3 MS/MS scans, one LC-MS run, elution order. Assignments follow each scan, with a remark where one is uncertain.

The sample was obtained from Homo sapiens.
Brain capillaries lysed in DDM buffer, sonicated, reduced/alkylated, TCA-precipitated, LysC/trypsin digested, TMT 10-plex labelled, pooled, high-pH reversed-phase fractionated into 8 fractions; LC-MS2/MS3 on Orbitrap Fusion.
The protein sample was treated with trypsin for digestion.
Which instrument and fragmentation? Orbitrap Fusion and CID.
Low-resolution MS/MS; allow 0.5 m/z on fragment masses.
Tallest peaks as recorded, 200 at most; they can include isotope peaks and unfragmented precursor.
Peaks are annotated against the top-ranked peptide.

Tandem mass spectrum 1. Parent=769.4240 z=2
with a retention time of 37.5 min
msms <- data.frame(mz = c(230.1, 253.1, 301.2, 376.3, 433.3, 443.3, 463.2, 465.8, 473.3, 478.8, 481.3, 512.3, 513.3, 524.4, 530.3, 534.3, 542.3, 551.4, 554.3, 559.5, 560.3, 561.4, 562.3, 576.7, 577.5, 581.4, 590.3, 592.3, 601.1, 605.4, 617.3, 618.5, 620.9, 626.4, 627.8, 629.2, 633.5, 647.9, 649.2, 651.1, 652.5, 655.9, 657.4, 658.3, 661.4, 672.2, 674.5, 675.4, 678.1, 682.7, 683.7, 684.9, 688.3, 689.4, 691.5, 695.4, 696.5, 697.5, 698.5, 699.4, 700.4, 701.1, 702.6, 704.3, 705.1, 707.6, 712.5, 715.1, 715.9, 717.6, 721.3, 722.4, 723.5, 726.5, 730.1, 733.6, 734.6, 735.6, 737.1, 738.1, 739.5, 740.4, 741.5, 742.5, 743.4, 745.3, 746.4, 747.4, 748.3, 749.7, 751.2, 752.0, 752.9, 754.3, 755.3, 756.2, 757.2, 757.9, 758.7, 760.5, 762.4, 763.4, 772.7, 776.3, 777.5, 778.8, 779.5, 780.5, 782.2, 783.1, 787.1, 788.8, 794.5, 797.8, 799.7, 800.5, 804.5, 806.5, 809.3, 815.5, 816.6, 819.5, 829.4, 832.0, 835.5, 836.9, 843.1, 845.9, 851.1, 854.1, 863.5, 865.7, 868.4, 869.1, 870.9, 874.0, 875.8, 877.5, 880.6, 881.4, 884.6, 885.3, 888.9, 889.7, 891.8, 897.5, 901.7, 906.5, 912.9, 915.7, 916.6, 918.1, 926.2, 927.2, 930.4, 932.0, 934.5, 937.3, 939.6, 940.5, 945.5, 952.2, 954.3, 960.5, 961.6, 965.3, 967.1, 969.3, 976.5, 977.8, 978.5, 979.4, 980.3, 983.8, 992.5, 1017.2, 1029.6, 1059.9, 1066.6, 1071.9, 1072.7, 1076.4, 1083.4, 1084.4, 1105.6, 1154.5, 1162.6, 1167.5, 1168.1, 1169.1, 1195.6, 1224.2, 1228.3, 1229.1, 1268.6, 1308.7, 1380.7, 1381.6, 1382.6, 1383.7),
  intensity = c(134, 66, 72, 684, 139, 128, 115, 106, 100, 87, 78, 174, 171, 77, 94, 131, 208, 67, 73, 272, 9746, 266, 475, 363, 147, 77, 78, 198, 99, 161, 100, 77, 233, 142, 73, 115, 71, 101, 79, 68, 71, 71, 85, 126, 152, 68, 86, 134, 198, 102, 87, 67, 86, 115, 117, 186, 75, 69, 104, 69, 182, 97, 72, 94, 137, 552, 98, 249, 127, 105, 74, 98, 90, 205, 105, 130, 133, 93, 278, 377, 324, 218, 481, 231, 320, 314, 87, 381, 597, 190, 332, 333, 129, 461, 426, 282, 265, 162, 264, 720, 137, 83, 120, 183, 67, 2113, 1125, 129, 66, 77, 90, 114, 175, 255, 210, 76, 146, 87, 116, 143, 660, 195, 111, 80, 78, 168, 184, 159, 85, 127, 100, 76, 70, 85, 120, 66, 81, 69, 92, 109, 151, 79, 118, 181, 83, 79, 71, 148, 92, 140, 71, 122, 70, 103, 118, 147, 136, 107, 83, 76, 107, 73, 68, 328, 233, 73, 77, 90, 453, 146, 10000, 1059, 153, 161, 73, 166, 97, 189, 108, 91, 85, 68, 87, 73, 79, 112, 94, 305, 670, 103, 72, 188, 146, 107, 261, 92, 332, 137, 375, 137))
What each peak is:
y1: 376.3
y3-H2O: 542.3
y3: 560.3
y3 isotope: 561.4
b4: 562.3
b6-NH3: 745.3
b6-NH3 isotope: 746.4
precursor-H2O(2+): 760.5
b8-H2O: 960.5
b8-H2O isotope: 961.6
y7: 976.5
b8: 978.5
b8 isotope: 979.4
y9: 1268.6
Candidates: {"IRYESLTDPSK[+229.1629]": "firm"}
PTMs: a TMT 6/10/11-plex tag on K11; Mass error: -1.0 ppm; Cleavages seen: 4 of 10

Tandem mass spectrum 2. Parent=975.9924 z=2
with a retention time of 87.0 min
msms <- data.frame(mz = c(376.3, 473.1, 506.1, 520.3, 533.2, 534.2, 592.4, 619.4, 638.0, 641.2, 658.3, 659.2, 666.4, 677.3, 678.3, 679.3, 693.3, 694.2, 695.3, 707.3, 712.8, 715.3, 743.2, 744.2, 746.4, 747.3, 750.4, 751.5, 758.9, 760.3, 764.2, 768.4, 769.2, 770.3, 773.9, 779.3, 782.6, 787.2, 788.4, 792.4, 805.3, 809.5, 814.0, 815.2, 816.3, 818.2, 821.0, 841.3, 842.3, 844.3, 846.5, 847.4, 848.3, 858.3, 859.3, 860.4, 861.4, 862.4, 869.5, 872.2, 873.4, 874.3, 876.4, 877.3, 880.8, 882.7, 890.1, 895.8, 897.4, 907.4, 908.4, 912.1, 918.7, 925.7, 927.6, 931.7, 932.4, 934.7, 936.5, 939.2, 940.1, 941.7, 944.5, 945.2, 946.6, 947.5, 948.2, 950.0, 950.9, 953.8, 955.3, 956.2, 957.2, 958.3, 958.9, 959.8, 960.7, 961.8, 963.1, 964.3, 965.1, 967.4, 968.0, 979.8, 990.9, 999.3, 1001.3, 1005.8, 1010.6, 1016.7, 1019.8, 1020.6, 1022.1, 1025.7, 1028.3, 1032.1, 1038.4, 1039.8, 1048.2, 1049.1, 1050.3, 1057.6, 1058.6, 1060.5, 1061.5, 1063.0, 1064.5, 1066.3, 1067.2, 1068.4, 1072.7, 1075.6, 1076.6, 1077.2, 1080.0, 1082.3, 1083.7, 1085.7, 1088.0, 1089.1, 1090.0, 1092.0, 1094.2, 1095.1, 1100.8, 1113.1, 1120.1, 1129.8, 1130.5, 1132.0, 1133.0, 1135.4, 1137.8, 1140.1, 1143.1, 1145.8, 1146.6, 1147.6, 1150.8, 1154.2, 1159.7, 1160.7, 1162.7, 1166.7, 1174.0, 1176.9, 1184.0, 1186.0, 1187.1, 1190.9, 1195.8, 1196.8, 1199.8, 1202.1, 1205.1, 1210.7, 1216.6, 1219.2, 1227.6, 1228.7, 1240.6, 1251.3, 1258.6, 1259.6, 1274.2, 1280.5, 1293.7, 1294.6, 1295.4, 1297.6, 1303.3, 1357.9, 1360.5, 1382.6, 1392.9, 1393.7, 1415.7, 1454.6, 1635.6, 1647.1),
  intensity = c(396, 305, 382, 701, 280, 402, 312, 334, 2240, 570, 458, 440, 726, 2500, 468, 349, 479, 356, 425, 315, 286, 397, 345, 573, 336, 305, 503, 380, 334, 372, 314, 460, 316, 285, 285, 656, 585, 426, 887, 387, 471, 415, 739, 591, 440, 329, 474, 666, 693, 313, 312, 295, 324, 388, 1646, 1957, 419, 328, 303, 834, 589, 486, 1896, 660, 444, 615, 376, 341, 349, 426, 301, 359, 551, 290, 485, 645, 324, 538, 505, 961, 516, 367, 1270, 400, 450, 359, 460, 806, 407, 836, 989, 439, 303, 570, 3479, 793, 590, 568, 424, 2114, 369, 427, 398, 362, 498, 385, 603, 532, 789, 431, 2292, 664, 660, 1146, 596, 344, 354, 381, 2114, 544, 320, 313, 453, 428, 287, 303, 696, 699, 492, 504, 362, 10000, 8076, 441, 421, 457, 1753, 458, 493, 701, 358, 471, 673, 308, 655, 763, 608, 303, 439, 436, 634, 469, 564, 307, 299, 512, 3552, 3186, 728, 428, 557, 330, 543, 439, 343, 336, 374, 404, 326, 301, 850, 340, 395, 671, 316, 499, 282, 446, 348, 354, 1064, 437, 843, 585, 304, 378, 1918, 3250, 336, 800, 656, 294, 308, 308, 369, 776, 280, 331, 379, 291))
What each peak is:
y1: 376.3
y3: 592.4
b6-NH3: 641.2
b6: 658.3
b7-NH3: 788.4
y5: 792.4
b7: 805.3
b8-NH3: 859.3
b8: 876.4
b8 isotope: 877.3
y8-H2O: 1057.6
y8-NH3: 1058.6
y8: 1075.6
y8 isotope: 1076.6
y9: 1146.6
y9 isotope: 1147.6
b12-H2O: 1240.6
b12: 1258.6
b12 isotope: 1259.6
y10: 1293.7
Candidates: {"LGNNC[+57.0215]VFAPADVTSEK[+229.1629]": "fair"}

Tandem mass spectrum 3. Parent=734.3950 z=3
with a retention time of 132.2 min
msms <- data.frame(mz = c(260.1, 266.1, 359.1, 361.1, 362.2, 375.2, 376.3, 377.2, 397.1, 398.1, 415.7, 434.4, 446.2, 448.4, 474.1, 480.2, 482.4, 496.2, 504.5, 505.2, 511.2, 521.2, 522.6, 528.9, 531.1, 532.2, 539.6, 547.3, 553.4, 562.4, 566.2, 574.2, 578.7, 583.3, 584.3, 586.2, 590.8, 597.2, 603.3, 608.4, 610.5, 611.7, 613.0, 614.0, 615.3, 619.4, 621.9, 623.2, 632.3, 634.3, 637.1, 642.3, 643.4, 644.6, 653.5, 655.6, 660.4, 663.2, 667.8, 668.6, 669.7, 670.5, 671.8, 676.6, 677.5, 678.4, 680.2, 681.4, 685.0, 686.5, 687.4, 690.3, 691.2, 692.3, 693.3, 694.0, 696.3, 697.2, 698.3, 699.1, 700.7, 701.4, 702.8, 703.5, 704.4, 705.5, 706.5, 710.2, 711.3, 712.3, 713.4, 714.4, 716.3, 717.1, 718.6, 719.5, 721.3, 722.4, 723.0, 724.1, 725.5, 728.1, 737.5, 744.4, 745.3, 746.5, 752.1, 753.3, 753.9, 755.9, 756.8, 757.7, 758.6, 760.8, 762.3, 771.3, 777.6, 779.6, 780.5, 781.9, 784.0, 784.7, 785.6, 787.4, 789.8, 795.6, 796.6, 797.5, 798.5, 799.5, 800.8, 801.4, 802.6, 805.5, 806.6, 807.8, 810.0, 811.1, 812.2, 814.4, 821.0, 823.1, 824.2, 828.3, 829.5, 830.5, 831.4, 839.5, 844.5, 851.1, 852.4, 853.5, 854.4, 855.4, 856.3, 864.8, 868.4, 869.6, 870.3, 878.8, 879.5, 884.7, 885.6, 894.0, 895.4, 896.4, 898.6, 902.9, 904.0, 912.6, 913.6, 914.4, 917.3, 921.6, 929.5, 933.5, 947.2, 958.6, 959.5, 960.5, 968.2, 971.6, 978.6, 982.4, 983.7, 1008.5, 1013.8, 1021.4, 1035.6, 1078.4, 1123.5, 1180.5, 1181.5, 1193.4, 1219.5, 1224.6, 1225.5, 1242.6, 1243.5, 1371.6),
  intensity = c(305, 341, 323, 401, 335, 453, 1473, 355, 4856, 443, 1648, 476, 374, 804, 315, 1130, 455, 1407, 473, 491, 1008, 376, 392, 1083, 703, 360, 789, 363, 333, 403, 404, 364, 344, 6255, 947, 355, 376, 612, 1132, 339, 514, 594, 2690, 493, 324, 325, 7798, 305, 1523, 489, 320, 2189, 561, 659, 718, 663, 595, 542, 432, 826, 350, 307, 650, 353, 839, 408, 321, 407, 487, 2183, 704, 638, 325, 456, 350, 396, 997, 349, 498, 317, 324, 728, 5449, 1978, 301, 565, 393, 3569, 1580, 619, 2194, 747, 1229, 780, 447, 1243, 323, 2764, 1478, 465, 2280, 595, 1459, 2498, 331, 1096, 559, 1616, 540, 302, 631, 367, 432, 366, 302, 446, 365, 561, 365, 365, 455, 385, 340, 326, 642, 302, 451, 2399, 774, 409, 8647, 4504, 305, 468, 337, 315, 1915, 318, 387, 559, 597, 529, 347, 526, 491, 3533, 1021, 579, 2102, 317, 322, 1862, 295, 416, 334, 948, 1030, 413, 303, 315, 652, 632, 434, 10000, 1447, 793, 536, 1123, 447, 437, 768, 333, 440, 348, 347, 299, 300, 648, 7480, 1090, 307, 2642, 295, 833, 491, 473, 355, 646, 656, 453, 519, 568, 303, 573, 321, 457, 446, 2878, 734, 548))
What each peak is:
y2: 260.1
y3: 397.1
y3 isotope: 398.1
b6(2+): 415.7
y4: 496.2
b8(2+): 528.9
y5: 583.3
y5 isotope: 584.3
y11-H2O(2+): 613.0
y11(2+): 621.9
b4: 632.3
y12-H2O(2+): 677.5
y12(2+): 686.5
y6: 696.3
y6 isotope: 697.2
b11(2+): 702.8
b5-H2O: 713.4
b5-H2O isotope: 714.4
b12-H2O(2+): 744.4
b12(2+): 753.3
y7: 797.5
y7 isotope: 798.5
b13-H2O(2+): 800.8
b13(2+): 810.0
b6: 830.5
b6 isotope: 831.4
b14-H2O(2+): 844.5
b14(2+): 853.5
y8: 868.4
y8 isotope: 869.6
b15(2+): 902.9
b7: 959.5
b7 isotope: 960.5
b16(2+): 971.6
y9: 982.4
y11: 1242.6
y11 isotope: 1243.5
Candidates: {"[+229.1629]-VSDTVVEPYNATLSVHQL": "firm"}
PTMs: a TMT 6/10/11-plex tag on the N-terminus; Mass error: +2.4 ppm; Cleavages seen: 12 of 17